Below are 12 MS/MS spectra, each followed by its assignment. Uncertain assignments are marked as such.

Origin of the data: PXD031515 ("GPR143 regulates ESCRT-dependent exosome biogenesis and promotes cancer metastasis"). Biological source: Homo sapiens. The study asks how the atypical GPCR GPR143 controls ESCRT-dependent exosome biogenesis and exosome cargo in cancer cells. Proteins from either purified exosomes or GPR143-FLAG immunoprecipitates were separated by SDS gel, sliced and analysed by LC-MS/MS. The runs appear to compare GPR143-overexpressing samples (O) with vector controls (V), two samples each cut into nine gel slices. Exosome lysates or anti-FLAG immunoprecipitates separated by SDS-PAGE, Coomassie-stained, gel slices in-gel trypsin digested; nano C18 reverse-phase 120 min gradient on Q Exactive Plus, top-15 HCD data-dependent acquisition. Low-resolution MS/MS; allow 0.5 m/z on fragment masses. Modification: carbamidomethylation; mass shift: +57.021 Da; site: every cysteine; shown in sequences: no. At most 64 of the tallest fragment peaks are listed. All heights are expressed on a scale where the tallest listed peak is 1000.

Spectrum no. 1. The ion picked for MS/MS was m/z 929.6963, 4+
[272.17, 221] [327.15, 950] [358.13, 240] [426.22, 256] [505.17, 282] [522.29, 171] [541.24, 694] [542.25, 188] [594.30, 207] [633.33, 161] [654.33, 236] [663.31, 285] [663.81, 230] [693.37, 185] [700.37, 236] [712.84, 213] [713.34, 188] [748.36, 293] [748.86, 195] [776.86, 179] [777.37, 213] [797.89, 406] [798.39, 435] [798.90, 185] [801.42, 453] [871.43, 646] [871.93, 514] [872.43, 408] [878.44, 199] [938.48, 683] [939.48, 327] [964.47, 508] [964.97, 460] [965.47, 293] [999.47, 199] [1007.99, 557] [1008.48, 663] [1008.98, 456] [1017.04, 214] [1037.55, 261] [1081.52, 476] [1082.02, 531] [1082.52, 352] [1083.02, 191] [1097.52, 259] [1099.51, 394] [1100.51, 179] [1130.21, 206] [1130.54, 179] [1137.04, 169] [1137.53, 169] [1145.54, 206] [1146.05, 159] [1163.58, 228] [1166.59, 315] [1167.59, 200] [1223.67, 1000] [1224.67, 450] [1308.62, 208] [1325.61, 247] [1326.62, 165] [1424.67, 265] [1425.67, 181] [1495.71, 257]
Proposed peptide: no peptide assigned
Observed mass: 3714.756 Da

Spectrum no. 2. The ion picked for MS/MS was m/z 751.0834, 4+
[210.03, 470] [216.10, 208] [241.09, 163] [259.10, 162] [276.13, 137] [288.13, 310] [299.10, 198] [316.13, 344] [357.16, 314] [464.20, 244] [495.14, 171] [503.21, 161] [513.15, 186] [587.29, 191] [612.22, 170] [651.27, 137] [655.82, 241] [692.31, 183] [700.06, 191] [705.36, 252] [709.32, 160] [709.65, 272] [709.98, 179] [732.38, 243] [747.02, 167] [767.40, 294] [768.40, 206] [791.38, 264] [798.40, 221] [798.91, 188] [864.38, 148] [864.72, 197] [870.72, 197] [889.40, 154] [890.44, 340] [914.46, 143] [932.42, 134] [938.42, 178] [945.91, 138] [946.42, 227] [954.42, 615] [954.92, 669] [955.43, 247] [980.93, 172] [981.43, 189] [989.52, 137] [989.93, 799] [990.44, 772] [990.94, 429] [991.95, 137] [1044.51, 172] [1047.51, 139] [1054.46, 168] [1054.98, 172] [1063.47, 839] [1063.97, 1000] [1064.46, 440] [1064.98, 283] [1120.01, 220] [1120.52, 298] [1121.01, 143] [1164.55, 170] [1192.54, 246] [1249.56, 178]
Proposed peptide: no confident match
Observed mass: 3000.304 Da

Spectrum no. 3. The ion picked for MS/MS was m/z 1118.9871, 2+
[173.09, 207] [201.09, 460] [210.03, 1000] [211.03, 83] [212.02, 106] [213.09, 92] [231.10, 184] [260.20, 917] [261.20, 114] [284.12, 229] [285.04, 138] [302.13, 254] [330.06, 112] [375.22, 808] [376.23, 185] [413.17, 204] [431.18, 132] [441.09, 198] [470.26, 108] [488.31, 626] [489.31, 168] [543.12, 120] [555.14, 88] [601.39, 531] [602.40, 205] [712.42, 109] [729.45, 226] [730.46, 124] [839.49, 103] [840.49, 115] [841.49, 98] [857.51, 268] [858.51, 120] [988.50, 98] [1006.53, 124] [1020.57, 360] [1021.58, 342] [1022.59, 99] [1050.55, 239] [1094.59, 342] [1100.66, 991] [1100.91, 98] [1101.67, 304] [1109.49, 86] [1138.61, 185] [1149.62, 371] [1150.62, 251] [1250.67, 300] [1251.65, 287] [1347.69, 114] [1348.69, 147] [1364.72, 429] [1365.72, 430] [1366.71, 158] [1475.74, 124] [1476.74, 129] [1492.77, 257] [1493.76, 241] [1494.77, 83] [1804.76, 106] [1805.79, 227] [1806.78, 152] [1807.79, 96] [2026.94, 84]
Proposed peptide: no peptide assigned
Observed mass: 2235.960 Da

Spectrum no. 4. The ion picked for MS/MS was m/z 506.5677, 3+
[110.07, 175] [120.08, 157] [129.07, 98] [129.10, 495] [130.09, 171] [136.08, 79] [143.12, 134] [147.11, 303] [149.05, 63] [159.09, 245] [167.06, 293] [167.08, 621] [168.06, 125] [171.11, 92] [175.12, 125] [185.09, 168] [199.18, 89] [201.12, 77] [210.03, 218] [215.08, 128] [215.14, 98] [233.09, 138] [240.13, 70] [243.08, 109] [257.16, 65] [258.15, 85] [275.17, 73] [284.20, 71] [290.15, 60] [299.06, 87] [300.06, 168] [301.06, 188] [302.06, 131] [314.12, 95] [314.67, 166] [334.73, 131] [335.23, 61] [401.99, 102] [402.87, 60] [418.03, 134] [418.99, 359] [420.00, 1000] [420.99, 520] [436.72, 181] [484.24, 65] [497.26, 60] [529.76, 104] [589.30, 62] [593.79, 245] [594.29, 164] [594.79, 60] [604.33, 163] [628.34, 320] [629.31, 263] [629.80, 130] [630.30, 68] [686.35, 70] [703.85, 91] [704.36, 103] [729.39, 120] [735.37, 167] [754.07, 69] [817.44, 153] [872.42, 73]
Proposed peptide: unknown
Observed mass: 1516.681 Da

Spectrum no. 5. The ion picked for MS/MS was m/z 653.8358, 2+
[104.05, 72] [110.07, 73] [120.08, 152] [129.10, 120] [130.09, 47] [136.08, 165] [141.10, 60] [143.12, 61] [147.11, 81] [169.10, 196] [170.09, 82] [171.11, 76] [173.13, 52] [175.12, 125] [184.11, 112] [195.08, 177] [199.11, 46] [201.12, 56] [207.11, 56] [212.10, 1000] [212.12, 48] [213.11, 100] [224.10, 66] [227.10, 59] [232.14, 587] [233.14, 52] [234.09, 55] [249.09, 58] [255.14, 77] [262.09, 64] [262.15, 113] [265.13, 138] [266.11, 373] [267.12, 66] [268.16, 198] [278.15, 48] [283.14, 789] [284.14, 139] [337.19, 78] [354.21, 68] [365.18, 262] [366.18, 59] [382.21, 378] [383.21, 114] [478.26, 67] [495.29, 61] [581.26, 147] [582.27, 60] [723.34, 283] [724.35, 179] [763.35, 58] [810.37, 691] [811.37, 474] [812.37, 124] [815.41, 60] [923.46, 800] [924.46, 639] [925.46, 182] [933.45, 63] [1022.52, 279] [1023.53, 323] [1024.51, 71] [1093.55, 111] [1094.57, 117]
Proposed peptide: none found
Observed mass: 1305.657 Da

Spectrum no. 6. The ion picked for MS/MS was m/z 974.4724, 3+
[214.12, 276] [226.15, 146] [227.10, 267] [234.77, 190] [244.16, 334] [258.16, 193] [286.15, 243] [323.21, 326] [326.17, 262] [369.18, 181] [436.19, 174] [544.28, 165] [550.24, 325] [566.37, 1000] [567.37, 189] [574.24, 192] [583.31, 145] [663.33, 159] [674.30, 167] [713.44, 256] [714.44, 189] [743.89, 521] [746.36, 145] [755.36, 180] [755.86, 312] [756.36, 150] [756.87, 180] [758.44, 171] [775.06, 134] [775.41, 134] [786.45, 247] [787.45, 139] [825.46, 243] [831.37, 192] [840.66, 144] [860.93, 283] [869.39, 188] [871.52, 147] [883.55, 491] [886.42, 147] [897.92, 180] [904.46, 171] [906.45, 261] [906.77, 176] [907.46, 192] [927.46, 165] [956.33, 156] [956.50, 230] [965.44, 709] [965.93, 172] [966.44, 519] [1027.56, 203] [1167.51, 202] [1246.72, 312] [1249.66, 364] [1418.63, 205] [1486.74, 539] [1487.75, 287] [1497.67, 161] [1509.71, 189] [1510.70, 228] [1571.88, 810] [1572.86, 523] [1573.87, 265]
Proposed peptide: no peptide assigned
Observed mass: 2920.395 Da

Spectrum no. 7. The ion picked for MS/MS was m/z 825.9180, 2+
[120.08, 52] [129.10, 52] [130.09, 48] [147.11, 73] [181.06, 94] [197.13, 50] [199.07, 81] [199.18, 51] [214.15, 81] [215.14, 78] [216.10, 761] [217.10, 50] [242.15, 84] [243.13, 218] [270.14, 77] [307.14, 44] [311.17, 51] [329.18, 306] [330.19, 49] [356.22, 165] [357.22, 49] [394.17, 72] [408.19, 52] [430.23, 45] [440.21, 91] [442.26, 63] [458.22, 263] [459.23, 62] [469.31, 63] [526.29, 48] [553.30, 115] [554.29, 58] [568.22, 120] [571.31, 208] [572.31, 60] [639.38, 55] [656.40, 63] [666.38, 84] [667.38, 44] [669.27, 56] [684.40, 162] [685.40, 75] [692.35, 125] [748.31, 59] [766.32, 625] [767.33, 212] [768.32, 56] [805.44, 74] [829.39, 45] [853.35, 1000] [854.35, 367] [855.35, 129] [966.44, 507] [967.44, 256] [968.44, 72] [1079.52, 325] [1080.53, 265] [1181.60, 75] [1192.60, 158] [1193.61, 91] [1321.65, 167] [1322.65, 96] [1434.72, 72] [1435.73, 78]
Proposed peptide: not identified
Observed mass: 1649.821 Da

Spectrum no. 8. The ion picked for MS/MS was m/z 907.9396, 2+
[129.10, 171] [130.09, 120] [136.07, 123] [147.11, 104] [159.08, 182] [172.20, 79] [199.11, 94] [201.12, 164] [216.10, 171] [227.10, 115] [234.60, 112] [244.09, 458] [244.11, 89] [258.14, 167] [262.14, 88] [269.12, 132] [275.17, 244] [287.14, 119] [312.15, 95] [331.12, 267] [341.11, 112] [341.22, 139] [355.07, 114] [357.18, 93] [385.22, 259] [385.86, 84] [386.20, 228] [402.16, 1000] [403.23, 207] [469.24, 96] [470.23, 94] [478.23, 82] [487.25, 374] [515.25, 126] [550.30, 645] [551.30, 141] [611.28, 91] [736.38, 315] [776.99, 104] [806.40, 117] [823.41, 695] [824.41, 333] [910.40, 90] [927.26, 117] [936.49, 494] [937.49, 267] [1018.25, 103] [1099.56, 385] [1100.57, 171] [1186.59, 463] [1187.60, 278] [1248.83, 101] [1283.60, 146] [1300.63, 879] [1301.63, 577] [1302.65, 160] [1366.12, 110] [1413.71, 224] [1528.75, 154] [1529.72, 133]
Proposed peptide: none found
Observed mass: 1813.865 Da

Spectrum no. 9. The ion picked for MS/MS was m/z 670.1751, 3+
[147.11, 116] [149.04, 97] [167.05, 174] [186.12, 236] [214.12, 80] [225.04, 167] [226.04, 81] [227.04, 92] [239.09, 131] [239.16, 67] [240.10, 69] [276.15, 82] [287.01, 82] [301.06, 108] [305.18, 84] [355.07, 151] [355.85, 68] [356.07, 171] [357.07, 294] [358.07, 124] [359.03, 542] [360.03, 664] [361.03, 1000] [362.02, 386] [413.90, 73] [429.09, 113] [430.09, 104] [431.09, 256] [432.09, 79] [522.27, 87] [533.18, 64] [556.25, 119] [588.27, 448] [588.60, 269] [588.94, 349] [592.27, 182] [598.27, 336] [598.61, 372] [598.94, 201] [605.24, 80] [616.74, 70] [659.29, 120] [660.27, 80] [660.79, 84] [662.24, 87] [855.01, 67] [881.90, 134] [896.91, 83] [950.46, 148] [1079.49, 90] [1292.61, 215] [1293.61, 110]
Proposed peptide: none found
Observed mass: 2007.503 Da

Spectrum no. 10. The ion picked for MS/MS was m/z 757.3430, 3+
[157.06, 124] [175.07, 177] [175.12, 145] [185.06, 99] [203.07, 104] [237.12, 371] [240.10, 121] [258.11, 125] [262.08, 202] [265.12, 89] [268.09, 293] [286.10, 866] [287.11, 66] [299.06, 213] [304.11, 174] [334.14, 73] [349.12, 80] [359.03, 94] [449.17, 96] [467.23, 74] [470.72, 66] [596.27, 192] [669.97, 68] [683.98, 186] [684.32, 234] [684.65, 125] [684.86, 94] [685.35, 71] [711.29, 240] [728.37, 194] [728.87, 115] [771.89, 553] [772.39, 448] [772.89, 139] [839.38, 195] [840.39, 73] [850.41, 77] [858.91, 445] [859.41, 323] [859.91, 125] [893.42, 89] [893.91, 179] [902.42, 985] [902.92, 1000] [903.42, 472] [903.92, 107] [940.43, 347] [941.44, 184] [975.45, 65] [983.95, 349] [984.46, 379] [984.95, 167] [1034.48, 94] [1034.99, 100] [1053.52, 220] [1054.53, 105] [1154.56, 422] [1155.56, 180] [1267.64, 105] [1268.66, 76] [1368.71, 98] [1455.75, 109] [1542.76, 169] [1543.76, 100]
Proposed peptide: unassigned
Observed mass: 2269.007 Da

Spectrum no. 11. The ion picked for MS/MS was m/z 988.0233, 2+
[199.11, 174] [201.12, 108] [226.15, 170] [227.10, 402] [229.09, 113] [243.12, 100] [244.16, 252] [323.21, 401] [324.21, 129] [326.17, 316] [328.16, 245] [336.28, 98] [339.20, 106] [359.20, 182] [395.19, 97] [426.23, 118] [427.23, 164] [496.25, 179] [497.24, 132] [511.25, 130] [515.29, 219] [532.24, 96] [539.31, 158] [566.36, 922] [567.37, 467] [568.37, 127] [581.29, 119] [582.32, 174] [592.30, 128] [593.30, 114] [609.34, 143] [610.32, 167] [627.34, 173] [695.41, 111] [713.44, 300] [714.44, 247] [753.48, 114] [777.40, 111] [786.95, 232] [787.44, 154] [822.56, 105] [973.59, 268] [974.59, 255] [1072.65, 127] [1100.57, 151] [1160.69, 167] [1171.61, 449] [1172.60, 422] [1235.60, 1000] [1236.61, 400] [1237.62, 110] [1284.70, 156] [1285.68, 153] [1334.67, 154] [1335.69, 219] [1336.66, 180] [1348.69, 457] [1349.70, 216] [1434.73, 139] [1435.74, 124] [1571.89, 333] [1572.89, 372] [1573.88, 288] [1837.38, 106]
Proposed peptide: no peptide assigned
Observed mass: 1974.032 Da

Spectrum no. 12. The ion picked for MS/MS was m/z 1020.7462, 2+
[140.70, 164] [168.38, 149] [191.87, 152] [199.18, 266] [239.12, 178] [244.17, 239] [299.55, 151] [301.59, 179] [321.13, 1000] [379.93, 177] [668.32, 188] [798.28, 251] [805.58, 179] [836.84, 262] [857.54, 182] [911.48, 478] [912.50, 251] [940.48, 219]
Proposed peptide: no reliable match
Observed mass: 2039.478 Da